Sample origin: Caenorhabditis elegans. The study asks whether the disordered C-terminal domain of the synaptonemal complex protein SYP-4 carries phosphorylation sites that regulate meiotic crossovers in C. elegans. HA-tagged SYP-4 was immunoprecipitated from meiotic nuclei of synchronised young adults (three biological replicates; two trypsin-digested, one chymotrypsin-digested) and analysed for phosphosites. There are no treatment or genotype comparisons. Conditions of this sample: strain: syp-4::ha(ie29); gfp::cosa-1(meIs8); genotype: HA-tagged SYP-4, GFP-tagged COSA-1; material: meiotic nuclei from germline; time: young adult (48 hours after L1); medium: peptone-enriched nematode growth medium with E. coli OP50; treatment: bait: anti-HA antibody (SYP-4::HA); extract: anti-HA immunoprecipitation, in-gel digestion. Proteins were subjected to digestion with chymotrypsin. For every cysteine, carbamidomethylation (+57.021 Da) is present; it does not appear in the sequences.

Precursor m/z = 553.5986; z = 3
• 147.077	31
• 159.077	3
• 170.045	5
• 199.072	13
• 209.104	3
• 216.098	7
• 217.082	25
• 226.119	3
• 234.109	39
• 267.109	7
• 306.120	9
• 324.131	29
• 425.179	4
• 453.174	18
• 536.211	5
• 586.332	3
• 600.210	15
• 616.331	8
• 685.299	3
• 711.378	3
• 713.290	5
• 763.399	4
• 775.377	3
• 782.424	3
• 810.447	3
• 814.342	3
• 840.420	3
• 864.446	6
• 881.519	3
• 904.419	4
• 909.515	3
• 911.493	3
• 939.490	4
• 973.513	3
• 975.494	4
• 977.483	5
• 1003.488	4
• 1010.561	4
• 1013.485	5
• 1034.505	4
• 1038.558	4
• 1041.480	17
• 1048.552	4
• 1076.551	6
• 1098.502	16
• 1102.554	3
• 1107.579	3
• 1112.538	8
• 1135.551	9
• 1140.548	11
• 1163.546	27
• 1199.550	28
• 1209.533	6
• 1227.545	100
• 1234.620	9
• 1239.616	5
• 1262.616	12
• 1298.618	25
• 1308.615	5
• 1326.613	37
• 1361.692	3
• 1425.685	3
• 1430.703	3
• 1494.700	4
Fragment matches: y1 (147.077); a2 (159.077); int(AH) (209.104); y2-18 (216.098); y2-17 (217.082); y2 (234.109); int(HE) (267.109); b3-18 (306.120); b3 (324.131); a4 (425.179); b4 (453.174); b5-64 (536.211); b5 (600.210); a6 (685.299); b6 (713.290); b7 (814.342); b9-64 (1034.505); b9 (1098.502); b10-64 (1163.546); a10 (1199.550); b10-18 (1209.533); b10 (1227.545); b11-64 (1262.616); a11 (1298.618); b11 (1326.613); b12-64 (1361.692); b12 (1425.685); b13-18 (1494.700)
Putative IDs:
- DAHEM(ox)ITQREVVSQ (0.99)
Elemental formula: C67H111N21O26S; Calculated mass: 1657.7730 Da; Mass error: +0.6 ppm; Explained intensity: 72%; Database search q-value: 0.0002; Protein match: Mitochondrial prohibitin complex protein 1 (phb-1, Q9BKU4); Residues: 138-151; Cleavage: one end was not made by the enzyme; Order not shown by the fragments: D1-H3, Q8-R9